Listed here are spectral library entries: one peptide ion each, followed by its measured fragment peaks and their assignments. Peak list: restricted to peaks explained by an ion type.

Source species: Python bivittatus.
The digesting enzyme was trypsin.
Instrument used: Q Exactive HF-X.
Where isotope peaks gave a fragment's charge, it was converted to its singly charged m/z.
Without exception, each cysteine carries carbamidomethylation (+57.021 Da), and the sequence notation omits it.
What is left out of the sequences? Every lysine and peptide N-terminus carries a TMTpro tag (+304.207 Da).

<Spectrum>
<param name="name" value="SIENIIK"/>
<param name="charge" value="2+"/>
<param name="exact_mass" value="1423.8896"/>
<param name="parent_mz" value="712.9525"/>
<mz>305.214 357.177 364.252 392.246 451.320 477.336 487.320 505.331 564.404 606.379 634.373 677.488 703.947 720.422 748.416 791.531 833.506 861.501 902.561 920.574 974.584 1033.658 1424.896</mz>
<I>8 1 2 15 31 3 2 8 18 2 11 6 3 2 23 9 7 26 1 8 18 4 100</I>
<assignment>"tag ion" "IEN internal" "a1" "b1" "y1" "a2" "b2-18" "b2" "y2" "a3" "b3" "y3" "precursor-18(2+)" "a4" "b4" "y4" "a5" "b5" "y5-18" "y5" "b6" "y6" "precursor"</assignment>
</Spectrum>
Probability correct: 90%
Could also be: SLENLLK (prob. 10%)